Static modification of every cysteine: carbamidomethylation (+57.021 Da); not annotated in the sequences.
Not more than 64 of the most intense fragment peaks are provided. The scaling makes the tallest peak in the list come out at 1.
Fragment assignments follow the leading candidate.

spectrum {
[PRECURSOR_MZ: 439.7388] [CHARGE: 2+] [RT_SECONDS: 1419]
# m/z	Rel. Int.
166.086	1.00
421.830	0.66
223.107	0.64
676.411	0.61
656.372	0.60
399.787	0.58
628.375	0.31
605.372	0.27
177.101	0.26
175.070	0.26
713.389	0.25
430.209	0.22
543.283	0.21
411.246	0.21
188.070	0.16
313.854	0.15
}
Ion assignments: [(166.09, "y_1 +F"), (223.11, "y_2 +G"), (605.37, "y_5 +RLL"), (676.41, "y_6 +A"), (430.21, "b_4"), (543.28, "b_5 +L"), (656.37, "b_6 +L"), (713.39, "b_7 +G"), (175.07, "a_2"), (628.38, "a_6")]
Peptide: DSARLLGF
Confidence in the match: 99%
Close rivals: none
Modifications: none
Elemental formula: C39H63N11O12
Explained intensity: 68%
Bond coverage: 6 of 7
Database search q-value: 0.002
Source protein: ADAMTS-like protein 2 (Adamtsl2, Q7TSK7)

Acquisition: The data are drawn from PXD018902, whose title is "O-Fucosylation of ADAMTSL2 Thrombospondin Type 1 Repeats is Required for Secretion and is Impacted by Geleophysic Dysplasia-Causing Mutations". In terms of species, the sample is from Mus musculus. Sample details: strain: HEK293T (expression host); material: purified recombinant ADAMTSL2-Myc-6xHis protein. The proteins had been digested by chymotrypsin. Instrument: Q Exactive (fragmentation by HCD).